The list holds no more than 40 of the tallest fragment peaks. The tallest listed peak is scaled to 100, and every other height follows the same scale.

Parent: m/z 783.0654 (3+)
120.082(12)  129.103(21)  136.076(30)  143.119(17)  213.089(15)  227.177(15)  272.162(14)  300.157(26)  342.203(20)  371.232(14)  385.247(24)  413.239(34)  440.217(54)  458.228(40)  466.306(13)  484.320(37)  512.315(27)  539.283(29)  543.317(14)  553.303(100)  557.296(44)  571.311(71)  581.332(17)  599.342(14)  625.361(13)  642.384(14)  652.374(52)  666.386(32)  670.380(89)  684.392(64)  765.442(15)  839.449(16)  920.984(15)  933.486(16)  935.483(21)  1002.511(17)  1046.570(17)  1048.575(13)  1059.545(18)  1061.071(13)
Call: ETLYNEALDHLLGPTYAEAVK - highly likely
Modified residues: none | Matched intensity: 13% | Cleavages seen: 5 of 20 | From protein: Trigger factor (tig, A0A8S0Y1G2) | Position in protein: 61-81 | Organism: Acididesulfobacillus acetoxydans | Neutral mass: 2346.174 Da | Order not fixed by the main ion series: E1-L3, N5-H10, G13-K21
Assignments:
120.082(12) [unknown]  129.103(21) [y1-H2O+]  136.076(30) [imm. Y]  143.119(17) [unknown]  213.089(15) [b2-H2O+]  227.177(15) [unknown]  272.162(14) [unknown]  300.157(26) [unknown]  342.203(20) [unknown]  371.232(14) [unknown]  385.247(24) [unknown]  413.239(34) [unknown]  440.217(54) [unknown]  458.228(40) [unknown]  466.306(13) [unknown]  484.320(37) [unknown]  512.315(27) [unknown]  539.283(29) [unknown]  543.317(14) [unknown]  553.303(100) [unknown]  557.296(44) [unknown]  571.311(71) [unknown]  581.332(17) [y11++]  599.342(14) [unknown]  625.361(13) [unknown]  642.384(14) [unknown]  652.374(52) [unknown]  666.386(32) [unknown]  670.380(89) [unknown]  684.392(64) [unknown]  765.442(15) [unknown]  839.449(16) [unknown]  920.984(15) [y17++]  933.486(16) [unknown]  935.483(21) [y9+]  1002.511(17) [y18++]  1046.570(17) [unknown]  1048.575(13) [y10+]  1059.545(18) [unknown]  1061.071(13) [unknown]

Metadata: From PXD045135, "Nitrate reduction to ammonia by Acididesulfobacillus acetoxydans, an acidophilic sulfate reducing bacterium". Species of origin: Acididesulfobacillus acetoxydans. Sample details: strain: DSM 29876; material: cells; medium: anoxic basal medium with glycerol and yeast extract; time: mid-exponential phase; treatment: nitrate as electron acceptor (20 mM nitrate). Proteins were cut into peptides with trypsin. The mass spectrometer used was Orbitrap Exploris 480, with HCD as the fragmentation method.